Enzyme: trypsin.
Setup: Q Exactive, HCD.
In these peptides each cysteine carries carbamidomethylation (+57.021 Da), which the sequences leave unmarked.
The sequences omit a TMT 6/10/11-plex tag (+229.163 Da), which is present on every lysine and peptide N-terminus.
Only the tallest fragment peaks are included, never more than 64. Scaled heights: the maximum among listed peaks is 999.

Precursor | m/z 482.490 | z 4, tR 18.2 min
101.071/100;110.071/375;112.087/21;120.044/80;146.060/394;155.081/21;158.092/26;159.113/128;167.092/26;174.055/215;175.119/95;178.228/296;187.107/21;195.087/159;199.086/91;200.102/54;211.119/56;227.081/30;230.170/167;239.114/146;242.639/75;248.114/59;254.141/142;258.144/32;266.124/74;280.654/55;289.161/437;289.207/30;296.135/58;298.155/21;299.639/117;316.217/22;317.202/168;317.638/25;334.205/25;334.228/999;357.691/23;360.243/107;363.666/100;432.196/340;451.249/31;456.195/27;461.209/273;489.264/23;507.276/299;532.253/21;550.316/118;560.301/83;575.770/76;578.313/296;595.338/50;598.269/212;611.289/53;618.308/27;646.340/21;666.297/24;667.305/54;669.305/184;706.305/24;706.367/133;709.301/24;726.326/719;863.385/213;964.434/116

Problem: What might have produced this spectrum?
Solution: SW(+3.99)AQASVTHGAHGDGGR 90%

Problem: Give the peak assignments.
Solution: {"y8+": 726.326, "y3+": 289.161, "immonium H": 110.071, "y9++": 432.196, "b2+": 507.276, "b3+": 578.313, "y5+": 461.209, "y9+": 863.385, "y6+": 598.269, "y7+": 669.305, "b1+": 317.202, "whole tag": 230.170, "int. HG": 195.087, "int. TH": 239.114, "b4+": 706.367, "int. SV-CO": 159.113, "a3+": 550.316, "y6++": 299.639, "y10+": 964.434, "immonium Q": 101.071, "y8++": 363.666, "y1+": 175.119, "b3-H2O+": 560.301, "y12++": 575.770, "int. HGA": 266.124, "int. THG": 296.135, "int. TH-CO": 211.119, "int. AQ": 200.102, "y13++": 611.289, "int. ASV": 258.144, "a1+": 289.207, "int. HG-CO": 167.092, "y1-NH3+": 158.092, "y8-NH3+": 709.301, "b2-H2O+": 489.264, "immonium R-NH3": 112.087, "int. SV": 187.107, "y11++": 532.253}

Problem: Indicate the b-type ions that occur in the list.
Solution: b1, b2, b3 and b4.

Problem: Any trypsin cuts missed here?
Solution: The peptide contains none.